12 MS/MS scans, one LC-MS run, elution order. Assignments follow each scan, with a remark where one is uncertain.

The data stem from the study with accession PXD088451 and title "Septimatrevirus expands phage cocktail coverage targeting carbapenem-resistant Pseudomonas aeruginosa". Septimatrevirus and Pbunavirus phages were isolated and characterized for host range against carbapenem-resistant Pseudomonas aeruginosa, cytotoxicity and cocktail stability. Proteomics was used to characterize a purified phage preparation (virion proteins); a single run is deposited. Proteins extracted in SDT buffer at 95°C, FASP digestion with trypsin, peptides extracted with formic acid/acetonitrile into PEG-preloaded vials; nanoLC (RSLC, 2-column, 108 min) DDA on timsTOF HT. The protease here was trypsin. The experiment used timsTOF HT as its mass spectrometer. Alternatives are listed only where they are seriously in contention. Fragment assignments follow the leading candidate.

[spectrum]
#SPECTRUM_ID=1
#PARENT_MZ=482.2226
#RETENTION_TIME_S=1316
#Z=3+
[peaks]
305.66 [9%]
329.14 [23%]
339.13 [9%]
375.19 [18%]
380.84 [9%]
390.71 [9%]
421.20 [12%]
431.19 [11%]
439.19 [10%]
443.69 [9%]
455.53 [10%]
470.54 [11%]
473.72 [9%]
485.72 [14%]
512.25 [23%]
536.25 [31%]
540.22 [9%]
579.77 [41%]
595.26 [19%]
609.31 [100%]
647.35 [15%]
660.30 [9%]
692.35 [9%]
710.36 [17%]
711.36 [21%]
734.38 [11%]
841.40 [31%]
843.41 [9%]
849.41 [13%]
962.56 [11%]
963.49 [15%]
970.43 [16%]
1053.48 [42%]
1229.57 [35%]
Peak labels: 375.19 y4, 512.25 y5, 609.31 y6, 710.36 y7, 841.40 y8, 421.20 y8(2+), 970.43 y9, 485.72 y9(2+), 536.25 y10(2+), 579.77 y11(2+), 1229.57 y12, 692.35 y7-H2O, 1053.48 y10-H2O
Best match: TNASTEMTPHGGNK, 0.99
Intensity explained: 61%; Residues the ladder does not order: T1-N2, G11-K14

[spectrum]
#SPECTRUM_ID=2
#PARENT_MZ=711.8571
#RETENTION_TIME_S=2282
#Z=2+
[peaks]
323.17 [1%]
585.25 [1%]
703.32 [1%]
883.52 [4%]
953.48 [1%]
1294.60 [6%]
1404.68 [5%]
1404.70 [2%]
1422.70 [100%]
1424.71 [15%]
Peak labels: 953.48 y8, 1294.60 y11, 585.25 b5, 323.17 b3-H2O, 1422.70 precursor
Best match: KPDEDKPGFFSR, 0.90
Intensity explained: 80%; Residues the ladder does not order: P2-E4, K6-R12

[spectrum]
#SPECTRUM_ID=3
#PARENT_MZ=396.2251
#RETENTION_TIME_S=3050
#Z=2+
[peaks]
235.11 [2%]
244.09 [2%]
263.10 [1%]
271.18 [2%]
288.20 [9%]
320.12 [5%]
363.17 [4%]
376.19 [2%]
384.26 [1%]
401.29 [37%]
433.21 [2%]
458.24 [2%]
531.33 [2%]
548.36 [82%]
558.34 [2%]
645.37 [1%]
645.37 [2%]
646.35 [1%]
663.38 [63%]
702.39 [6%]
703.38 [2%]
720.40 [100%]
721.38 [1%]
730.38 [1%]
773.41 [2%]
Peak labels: 288.20 y2, 401.29 y3, 548.36 y4, 663.38 y5, 720.40 y6, 244.09 b3, 271.18 y2-NH3, 384.26 y3-NH3, 531.33 y4-NH3, 645.37 y5-H2O, 646.35 y5-NH3, 702.39 y6-H2O, 703.38 y6-NH3, 235.11 internal-DF-CO, 263.10 internal-DF, 320.12 internal-GDF, 376.19 internal-DFI, 433.21 internal-GDFI
Best match: AGDFIIR, 0.99
Intensity explained: 96%; Residues the ladder does not order: I6-R7

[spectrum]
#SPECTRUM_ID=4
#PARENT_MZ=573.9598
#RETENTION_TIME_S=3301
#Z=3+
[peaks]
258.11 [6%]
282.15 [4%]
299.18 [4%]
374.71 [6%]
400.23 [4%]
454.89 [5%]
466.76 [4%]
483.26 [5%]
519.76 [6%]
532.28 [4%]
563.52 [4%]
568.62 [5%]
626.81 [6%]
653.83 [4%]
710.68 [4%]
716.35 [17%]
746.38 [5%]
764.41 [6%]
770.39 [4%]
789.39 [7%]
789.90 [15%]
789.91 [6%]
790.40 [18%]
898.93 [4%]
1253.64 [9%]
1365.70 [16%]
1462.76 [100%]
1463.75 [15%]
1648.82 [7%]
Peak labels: 400.23 y3, 716.35 y6, 626.81 y11(2+), 1365.70 y12, 1462.76 y13, 789.39 y14(2+), 1648.82 y15, 258.11 b3
Best match: AADPLSQHLANAMPQR, 0.90
Intensity explained: 54%; Residues the ladder does not order: S6-A10, N11-M13, P14-R16

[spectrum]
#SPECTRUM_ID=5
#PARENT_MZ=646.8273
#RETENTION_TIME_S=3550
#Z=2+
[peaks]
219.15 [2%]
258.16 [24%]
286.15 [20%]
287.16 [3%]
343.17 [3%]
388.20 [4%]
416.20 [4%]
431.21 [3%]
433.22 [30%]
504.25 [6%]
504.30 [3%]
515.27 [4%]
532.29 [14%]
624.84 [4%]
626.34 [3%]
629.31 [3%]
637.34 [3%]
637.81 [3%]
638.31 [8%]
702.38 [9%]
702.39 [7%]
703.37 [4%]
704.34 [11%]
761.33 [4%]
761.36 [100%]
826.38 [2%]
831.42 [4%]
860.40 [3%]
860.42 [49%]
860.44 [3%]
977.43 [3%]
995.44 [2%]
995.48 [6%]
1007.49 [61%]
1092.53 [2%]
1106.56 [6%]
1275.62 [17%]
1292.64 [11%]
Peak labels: 704.34 y7, 860.42 y9, 1007.49 y10, 504.25 y10(2+), 1106.56 y11, 286.15 b2, 433.22 b3, 532.29 b4, 761.36 b7, 343.17 y3-NH3, 629.31 y6-H2O, 258.16 a2, 504.30 a4, 637.81 precursor-H2O(2+), 638.31 precursor-NH3(2+), 1292.64 precursor
Best match: WVFVGGDATANR, 0.99
Intensity explained: 79%; Residues the ladder does not order: G6-D7, A8-R12

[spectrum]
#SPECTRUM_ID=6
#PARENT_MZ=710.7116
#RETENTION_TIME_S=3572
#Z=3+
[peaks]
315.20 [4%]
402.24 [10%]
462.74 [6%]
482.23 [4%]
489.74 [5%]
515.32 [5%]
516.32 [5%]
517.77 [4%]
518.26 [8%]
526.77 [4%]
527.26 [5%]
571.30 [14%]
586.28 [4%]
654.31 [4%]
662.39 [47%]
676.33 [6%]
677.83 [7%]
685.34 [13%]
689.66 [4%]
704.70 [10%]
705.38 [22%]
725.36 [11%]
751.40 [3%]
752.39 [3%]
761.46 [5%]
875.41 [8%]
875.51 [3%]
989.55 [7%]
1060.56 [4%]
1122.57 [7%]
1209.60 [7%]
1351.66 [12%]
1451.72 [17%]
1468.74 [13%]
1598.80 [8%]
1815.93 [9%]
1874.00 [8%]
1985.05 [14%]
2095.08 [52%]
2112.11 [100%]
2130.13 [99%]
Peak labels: 315.20 y3, 402.24 y4, 515.32 y5, 662.39 y6, 761.46 y7, 875.51 y8, 989.55 y9, 1060.56 y10, 752.39 y15(2+), 1874.00 y18, 571.30 b11(2+), 685.34 b13(2+), 1468.74 b14, 1815.93 b17, 1985.05 y19-NH3, 482.23 b4-NH3, 751.40 b7-H2O, 462.74 b9-NH3(2+), 526.77 b10-H2O(2+), 527.26 b10-NH3(2+), 1351.66 b13-H2O, 676.33 b13-H2O(2+), 1451.72 b14-NH3, 1598.80 b15-NH3, 704.70 precursor-H2O(3+), 2130.13 precursor
Best match: QQEIKAAATEANNVFLSPAK, 0.99
Intensity explained: 58%; Residues the ladder does not order: E3-K5, A6-E10, P18-K20

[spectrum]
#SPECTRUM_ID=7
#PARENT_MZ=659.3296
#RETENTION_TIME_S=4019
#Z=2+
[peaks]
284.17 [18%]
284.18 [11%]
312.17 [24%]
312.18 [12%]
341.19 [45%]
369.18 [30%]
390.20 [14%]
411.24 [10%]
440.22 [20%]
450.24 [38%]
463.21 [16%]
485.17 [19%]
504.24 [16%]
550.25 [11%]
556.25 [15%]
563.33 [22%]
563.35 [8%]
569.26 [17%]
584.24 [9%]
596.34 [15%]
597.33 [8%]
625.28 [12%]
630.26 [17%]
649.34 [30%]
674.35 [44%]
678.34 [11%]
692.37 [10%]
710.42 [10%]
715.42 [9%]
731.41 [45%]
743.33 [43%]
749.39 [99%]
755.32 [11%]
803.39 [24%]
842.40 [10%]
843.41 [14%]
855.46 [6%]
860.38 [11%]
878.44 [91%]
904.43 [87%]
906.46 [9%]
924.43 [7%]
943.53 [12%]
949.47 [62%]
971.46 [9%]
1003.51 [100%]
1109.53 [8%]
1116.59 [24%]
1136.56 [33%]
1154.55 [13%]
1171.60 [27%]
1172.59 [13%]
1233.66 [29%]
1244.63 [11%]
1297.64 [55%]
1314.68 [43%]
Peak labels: 450.24 y3, 563.33 y4, 692.37 y5, 749.39 y6, 878.44 y7, 949.47 y8, 369.18 b4, 440.22 b5, 569.26 b6, 755.32 b8, 674.35 y5-H2O
Best match: [Gln->pyro-Glu]-QSGLAEGEIFQR, 0.99
Intensity explained: 31%; Residues the ladder does not order: Q1-L4, F10-R12

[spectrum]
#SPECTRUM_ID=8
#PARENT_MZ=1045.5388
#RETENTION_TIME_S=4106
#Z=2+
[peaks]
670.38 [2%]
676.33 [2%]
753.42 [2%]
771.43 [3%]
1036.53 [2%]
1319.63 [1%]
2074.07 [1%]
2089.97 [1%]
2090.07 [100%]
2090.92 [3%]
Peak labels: 676.33 y6, 1319.63 y13, 670.38 b7, 771.43 b8, 753.42 b8-H2O, 1036.53 precursor-H2O(2+), 2090.07 precursor
Best match: LGLSALDTPASTSSISGEEVR, 0.60

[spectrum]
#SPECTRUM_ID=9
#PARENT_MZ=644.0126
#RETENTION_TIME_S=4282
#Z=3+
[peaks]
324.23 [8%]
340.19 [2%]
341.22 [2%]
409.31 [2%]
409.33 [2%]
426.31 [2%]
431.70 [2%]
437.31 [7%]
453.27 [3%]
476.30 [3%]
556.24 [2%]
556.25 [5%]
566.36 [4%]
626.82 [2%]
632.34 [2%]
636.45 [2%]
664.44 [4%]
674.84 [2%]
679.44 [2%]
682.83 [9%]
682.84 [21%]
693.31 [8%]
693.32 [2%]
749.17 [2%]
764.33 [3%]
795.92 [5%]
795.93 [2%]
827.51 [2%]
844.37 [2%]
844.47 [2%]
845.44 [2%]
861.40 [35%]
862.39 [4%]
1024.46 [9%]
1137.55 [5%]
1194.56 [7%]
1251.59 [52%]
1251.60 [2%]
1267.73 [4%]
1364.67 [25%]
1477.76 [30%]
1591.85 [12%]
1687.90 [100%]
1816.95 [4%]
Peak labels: 556.24 y4, 693.31 y5, 764.33 y6, 861.40 y7, 1024.46 y8, 1137.55 y9, 1194.56 y10, 1251.59 y11, 1364.67 y12, 682.84 y12(2+), 1477.76 y13, 795.92 y14(2+), 1687.90 y15, 1816.95 y16, 340.19 b3, 453.27 b4, 566.36 b5, 679.44 b6, 844.37 y7-NH3, 324.23 internal-PLL, 341.22 internal-LIGG, 437.31 internal-PLLI
Best match: LEPLLIGGLYPAHHEDR, 0.99
Intensity explained: 83%; Residues the ladder does not order: H14-R17

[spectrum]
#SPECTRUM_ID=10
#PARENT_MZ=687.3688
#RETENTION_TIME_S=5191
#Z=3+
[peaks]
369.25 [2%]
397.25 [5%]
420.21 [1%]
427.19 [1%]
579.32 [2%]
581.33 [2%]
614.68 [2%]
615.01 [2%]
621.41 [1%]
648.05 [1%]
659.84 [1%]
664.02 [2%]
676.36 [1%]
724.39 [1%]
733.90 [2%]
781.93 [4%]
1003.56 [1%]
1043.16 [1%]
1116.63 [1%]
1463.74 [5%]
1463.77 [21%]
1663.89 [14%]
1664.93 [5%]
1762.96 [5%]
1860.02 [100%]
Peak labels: 420.21 y4, 1003.56 y9, 1116.63 y10, 1463.77 y13, 781.93 y14(2+), 1663.89 y15, 1762.96 y16, 1860.02 y17, 579.32 b6-H2O, 676.36 b7-H2O, 397.25 internal-PVTV, 581.33 internal-PVTVPS
Best match: AEPVTVPSYINDIIKDASK, 0.90
Intensity explained: 85%; Residues the ladder does not order: A1-E2, P7-Y9, N11-K15, D16-K19

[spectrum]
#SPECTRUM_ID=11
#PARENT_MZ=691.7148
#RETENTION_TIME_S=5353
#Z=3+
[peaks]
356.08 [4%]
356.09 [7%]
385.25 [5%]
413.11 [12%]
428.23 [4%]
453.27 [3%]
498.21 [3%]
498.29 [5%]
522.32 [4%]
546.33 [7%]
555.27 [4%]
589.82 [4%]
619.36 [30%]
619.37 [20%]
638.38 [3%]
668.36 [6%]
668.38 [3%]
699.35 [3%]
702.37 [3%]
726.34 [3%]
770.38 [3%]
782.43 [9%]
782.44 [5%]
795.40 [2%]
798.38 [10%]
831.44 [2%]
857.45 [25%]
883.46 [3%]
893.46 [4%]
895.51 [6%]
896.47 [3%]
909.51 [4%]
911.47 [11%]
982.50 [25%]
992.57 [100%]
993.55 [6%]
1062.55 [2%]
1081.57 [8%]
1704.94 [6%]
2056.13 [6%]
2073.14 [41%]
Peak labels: 385.25 y3, 522.32 y4, 619.37 y5, 782.43 y6, 895.51 y7, 992.57 y8, 546.33 y9(2+), 638.38 y11(2+), 1704.94 y15, 909.51 y16(2+), 798.38 b8, 911.47 b9, 982.50 b10, 1081.57 b11, 893.46 b17(2+), 883.46 a9, 2073.14 precursor, 428.23 internal-GWLA
Best match: APSLGEGWLAVPLYPHPLR, 0.99
Intensity explained: 65%; Residues the ladder does not order: A1-S3, G5-W8, L18-R19

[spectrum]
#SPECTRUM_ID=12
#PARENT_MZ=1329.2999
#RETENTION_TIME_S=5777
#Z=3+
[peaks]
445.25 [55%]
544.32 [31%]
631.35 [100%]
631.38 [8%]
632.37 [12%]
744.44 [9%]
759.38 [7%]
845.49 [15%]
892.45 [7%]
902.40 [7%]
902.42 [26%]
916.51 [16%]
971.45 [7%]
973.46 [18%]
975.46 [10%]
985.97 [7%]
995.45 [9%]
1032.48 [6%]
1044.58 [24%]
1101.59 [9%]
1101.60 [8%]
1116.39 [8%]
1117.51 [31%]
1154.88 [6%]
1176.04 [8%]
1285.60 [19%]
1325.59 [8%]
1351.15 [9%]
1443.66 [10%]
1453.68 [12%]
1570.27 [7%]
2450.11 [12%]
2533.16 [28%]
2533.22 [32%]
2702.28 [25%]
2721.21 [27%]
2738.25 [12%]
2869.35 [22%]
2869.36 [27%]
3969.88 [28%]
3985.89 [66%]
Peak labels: 445.25 y4, 544.32 y5, 631.35 y6, 744.44 y7, 845.49 y8, 916.51 y9, 1044.58 y10, 1101.60 y11, 2533.22 y24, 1351.15 y26(2+), 2869.36 y28, 902.42 b8, 973.46 b9, 1117.51 b11, 1285.60 b13, 1453.68 b15, 2738.25 b27, 2721.21 b27-NH3, 3985.89 precursor
Best match: LC[Carbamidomethyl]QVAC[Carbamidomethyl]VAAGSPAPAPGDFTSEYVMSAFGQATISVGNVR, 0.90
Intensity explained: 68%; Residues the ladder does not order: L1-A8, G10-S11, P12-A13, P14-A15, P16-A27, G36-R39